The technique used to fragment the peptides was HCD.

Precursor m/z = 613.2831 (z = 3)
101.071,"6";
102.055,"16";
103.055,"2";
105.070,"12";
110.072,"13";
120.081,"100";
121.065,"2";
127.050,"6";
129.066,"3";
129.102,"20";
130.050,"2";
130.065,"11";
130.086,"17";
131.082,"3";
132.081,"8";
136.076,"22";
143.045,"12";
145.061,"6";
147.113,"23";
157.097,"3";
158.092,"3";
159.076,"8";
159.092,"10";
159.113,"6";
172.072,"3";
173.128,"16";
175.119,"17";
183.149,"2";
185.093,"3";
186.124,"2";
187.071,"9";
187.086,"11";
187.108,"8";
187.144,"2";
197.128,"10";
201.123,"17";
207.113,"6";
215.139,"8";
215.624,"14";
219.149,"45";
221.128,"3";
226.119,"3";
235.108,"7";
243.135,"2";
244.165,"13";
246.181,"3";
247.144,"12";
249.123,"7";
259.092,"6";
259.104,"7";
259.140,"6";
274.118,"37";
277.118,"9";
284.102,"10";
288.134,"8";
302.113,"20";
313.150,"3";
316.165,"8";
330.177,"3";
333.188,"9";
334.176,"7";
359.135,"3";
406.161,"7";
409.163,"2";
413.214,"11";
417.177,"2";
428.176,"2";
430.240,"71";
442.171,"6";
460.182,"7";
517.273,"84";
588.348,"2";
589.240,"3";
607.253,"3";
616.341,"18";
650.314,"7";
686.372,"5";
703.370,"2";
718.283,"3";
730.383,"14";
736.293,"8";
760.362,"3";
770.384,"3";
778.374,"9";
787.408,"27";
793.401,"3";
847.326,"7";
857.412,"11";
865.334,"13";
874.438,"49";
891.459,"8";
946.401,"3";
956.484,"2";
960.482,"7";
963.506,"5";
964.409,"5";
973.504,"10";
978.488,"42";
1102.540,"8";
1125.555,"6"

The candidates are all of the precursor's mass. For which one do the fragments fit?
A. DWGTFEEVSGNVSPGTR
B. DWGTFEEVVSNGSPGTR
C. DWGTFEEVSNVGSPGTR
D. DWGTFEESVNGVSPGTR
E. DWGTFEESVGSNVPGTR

Answer: A
The matched b and y ions number 19 for A, 16 for B, 17 for C, 16 for D and 14 for E.

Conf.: 99%
Ion assignments:
102.06 immonium E
120.08 immonium F
127.05 internal SG-H2O
131.08 internal GT-CO
145.06 internal SG
157.10 internal SP-CO
158.09 y1-NH3
159.08 internal GT
159.09 immonium W
159.11 internal VS-CO
172.07 internal GN
175.12 y1
185.09 internal SP
187.11 internal VS
207.11 y4-NH3²⁺
215.62 y4²⁺
221.13 internal TF-CO
249.12 internal TF
259.09 internal EE
259.10 internal SGN
259.14 y5²⁺
274.12 a2
277.12 internal FE
284.10 b2-H2O
302.11 b2
316.17 y3-NH3
333.19 y3
359.14 b3
406.16 internal FEE
413.21 y4-NH3
430.24 y4
442.17 b4-H2O
460.18 b4
517.27 y5
589.24 b5-H2O
607.25 b5
616.34 y6
718.28 b6-H2O
730.38 y7
736.29 b6
770.38 y8-NH3
787.41 y8
847.33 b7-H2O
857.41 y9-NH3
865.33 b7
874.44 y9
946.40 b8-H2O
956.48 y10-NH3
964.41 b8
973.50 y10
1102.54 y11